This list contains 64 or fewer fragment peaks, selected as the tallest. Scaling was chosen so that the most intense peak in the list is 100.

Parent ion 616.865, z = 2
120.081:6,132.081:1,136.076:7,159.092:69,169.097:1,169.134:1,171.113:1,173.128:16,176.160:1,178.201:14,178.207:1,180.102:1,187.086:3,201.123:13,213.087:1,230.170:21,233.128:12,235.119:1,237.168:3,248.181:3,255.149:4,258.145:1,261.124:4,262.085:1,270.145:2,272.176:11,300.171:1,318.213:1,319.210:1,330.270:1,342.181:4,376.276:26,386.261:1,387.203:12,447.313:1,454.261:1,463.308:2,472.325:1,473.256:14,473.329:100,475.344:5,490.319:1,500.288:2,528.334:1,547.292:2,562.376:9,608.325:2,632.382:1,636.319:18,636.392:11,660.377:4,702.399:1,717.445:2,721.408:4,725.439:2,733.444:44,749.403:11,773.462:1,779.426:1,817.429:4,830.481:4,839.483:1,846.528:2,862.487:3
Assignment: TVWIPYPK[TMT6plex]
Reliability: 99%
Lower-ranked matches: nothing close
PTMs: a TMT 6/10/11-plex tag on K8
Chemical formula: C59[13C]4H94N11[15N]O13
Theoretical neutral mass: 1231.7168 Da
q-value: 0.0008
Source protein: Dipeptidyl peptidase 4 (Dpp4, P28843)
Residues the ladder does not order: T1-V2
What each peak is:
120.081:6 <none>,132.081:1 <none>,136.076:7 <Y immonium>,159.092:69 <W immonium>,169.097:1 <none>,169.134:1 <none>,171.113:1 <none>,173.128:16 <a2>,176.160:1 <none>,178.201:14 <none>,178.207:1 <none>,180.102:1 <none>,187.086:3 <none>,201.123:13 <b2>,213.087:1 <none>,230.170:21 <cleaved tag>,233.128:12 <internal PY-28>,235.119:1 <none>,237.168:3 <none>,248.181:3 <none>,255.149:4 <none>,258.145:1 <none>,261.124:4 <internal PY>,262.085:1 <none>,270.145:2 <none>,272.176:11 <internal WI-28>,300.171:1 <internal WI>,318.213:1 <none>,319.210:1 <none>,330.270:1 <none>,342.181:4 <none>,376.276:26 <y1>,386.261:1 <none>,387.203:12 <b3>,447.313:1 <none>,454.261:1 <none>,463.308:2 <none>,472.325:1 <none>,473.256:14 <none>,473.329:100 <y2>,475.344:5 <none>,490.319:1 <none>,500.288:2 <b4>,528.334:1 <none>,547.292:2 <none>,562.376:9 <none>,608.325:2 <none>,632.382:1 <none>,636.319:18 <none>,636.392:11 <y3>,660.377:4 <none>,702.399:1 <none>,717.445:2 <none>,721.408:4 <none>,725.439:2 <none>,733.444:44 <y4>,749.403:11 <none>,773.462:1 <none>,779.426:1 <none>,817.429:4 <none>,830.481:4 <none>,839.483:1 <none>,846.528:2 <y5>,862.487:3 <none>

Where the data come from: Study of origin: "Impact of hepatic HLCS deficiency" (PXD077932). The material is from Mus musculus. Study of how liver-specific loss of the biotin ligase Hlcs, which removes all biotin-dependent carboxylation, changes the liver proteome. Livers of 24 h fasted Hlcs floxed mice injected with eGFP (control) or iCre virus were pooled in one TMT 10-plex set and fractionated into 24 fractions. Sample conditions: run type: fraction series; material: liver; genotype: Hlcs floxed; time: 24 h fasted; tmt mix: eGFP-injected control and iCre-injected Hlcs liver knockout; fraction: 8. The digest was prepared with trypsin. Measured on Orbitrap Fusion Lumos (HCD).